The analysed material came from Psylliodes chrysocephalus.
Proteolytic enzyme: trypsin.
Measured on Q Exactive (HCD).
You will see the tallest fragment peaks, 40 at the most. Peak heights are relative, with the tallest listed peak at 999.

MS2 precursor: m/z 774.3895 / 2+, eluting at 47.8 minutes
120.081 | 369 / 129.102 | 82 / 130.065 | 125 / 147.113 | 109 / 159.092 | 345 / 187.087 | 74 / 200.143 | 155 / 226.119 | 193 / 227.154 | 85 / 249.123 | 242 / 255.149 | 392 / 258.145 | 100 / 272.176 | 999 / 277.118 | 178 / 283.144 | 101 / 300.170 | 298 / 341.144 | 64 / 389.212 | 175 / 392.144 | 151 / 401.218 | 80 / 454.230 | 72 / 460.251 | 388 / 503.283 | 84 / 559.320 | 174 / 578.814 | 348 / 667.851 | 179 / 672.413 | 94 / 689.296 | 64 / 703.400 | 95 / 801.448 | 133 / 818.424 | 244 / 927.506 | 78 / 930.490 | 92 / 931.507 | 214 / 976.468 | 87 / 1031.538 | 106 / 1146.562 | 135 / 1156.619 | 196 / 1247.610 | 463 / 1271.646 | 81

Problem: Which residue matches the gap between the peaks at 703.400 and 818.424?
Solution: The residue matching the gap of 115.024 is aspartate (D), residue mass 115.027.

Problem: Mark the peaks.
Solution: 147.113 [y1] | 503.283 [y4] | 703.400 [y6] | 818.424 [y7] | 931.507 [y8] | 1156.619 [y10] | 578.814 [y10++] | 1271.646 [y11] | 277.118 [b2] | 392.144 [b3] | 129.102 [y1-H2O] | 258.145 [y2-H2O] | 249.123 [a2] | 341.144 [int(DPQ)] | 454.230 [int(DPQI)] | 120.081 [immonium F]

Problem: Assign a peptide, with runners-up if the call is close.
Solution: FEDPQIDSINLEK
Est. probability: 0.90

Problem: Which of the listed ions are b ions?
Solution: b2 and b3.

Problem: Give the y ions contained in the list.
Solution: y1, y4, y6, y7, y8, y10 and y11.